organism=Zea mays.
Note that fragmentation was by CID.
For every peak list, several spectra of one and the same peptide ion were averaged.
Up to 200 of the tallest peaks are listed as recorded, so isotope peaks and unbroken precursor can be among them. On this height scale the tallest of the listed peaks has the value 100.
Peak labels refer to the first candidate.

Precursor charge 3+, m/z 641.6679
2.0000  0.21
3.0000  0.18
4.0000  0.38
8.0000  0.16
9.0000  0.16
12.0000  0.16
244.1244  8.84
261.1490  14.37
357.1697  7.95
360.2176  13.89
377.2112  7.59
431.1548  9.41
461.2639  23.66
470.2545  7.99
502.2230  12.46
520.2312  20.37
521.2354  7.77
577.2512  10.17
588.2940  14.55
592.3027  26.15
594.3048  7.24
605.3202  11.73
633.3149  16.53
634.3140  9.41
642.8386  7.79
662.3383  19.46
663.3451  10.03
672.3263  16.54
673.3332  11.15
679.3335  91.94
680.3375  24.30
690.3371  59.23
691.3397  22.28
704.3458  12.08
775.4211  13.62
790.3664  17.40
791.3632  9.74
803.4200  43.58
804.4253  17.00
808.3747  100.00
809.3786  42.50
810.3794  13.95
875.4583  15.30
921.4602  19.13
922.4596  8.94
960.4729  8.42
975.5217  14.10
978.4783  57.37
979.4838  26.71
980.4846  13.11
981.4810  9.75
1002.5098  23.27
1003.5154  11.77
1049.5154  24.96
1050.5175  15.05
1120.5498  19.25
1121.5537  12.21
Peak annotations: 261.1490 is y2, 360.2176 is y3, 461.2639 is y4, 592.3027 is y5, 679.3335 is y6, 808.3747 is y7, 921.4602 is y8, 978.4783 is y9, 1049.5154 is y10, 1120.5498 is y11, 520.2312 is b5, 633.3149 is b6, 690.3371 is b7, 803.4200 is b8, 1002.5098 is b11, 244.1244 is y2-NH3, 790.3664 is y7-H2O, 960.4729 is y9-H2O, 502.2230 is b5-H2O, 672.3263 is b7-H2O, 605.3202 is a6, 662.3383 is a7, 775.4211 is a8, 521.2354 is b5 isotope, 634.3140 is b6 isotope, 663.3451 is a7 isotope, 673.3332 is b7-H2O isotope, 680.3375 is y6 isotope, 691.3397 is b7 isotope, 791.3632 is y7-H2O isotope, 804.4253 is b8 isotope, 809.3786 is y7 isotope, 810.3794 is y7 2nd isotope, 922.4596 is y8 isotope, 979.4838 is y9 isotope, 980.4846 is y9 2nd isotope, 981.4810 is y9 3rd isotope, 1003.5154 is b11 isotope, 1050.5175 is y10 isotope, 1121.5537 is y11 isotope
Suggested sequence: AGLYDIGIAAGLESMTVNK (near certain)
Modified residues: none | Chemical formula: C84H139N21O28S | Monoisotopic mass: 1921.9819 Da | Matched intensity: 89%